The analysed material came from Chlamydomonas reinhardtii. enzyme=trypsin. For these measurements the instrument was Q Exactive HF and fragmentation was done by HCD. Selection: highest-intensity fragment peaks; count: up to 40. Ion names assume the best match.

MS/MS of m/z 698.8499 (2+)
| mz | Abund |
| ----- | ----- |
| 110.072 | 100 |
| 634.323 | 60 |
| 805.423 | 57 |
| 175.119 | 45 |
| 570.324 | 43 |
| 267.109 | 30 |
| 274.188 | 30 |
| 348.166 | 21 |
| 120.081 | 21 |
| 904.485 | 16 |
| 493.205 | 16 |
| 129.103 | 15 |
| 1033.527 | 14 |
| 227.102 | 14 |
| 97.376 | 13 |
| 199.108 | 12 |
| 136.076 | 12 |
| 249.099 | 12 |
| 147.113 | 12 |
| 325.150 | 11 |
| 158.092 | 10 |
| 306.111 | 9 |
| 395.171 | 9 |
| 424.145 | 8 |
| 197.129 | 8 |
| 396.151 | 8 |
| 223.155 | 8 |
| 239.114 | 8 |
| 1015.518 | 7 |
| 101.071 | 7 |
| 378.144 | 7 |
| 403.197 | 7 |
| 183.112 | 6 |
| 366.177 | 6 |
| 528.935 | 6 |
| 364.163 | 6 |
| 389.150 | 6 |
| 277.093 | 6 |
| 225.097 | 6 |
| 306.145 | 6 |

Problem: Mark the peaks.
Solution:
110.072  imm. H
805.423  y7+
175.119  y1+
267.109  int(EH)
274.188  y2+
348.166  int(HEV-H2O)
120.081  imm. F
904.485  y8+
493.205  b4+
1033.527  y9+
227.102  b2+
199.108  a2+
249.099  int(EH-H2O)
158.092  y1-NH3+
197.129  int(VP)
396.151  int(EHE)
239.114  int(EH-CO)
1015.518  y9-H2O+
378.144  int(EHE-H2O)
403.197  int(PSFA)
366.177  int(HEV)
364.163  b3+
306.145  int(SFA)

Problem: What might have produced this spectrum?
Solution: PEHEVPSFAEVR
Match confidence: confident
Also possible: nothing close